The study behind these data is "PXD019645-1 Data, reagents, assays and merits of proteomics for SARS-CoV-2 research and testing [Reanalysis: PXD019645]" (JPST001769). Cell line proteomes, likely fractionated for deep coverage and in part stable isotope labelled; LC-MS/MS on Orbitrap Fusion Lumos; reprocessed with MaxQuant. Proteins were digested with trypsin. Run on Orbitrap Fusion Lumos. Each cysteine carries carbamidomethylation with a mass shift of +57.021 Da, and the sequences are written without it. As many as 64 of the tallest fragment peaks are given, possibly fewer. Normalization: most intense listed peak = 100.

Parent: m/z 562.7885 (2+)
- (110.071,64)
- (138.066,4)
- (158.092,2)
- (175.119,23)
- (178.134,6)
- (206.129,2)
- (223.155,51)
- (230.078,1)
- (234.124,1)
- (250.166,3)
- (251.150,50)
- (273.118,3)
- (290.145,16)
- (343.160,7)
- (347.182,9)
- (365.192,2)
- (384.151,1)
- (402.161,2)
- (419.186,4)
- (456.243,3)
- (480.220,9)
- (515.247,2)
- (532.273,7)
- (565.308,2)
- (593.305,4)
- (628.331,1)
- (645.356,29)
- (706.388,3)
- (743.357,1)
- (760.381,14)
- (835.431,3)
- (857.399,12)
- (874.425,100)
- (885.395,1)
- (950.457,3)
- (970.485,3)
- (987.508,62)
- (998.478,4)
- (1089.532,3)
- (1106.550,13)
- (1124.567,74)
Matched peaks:
- y1 +R, 175.119
- y2 +D, 290.145
- y3 +E, 419.186
- y4 +L, 532.273
- y5 +L, 645.356
- y6 +D, 760.381
- y7 +N, 874.425
- y8 +L, 987.508
- b2 +HL, 251.150
- b3 +N, 365.192
- b4 +D, 480.220
- b5 +L, 593.305
- b6 +L, 706.388
- b7 +E, 835.431
- b8 +D, 950.457
- y1-NH3, 158.092
- y2-NH3, 273.118
- y3-NH3, 402.161
- y4-NH3, 515.247
- y5-NH3, 628.331
- y6-NH3, 743.357
- y7-NH3, 857.399
- y8-NH3, 970.485
- b3-H2O, 347.182
- a2, 223.155
- a5, 565.308
- p, 1124.567
- internal ND, 230.078
- internal LND, 343.160
- internal LNDL, 456.243
- H immonium, 110.071
Likeliest peptide: HLNDLLEDR
Certainty: 0.99
PTMs: none
Molecular formula: C47H77N15O17
Calculated mass: 1123.5622 Da
Error: +0.2 ppm
Cleavages seen: 8 of 8
Residues the ladder does not order: none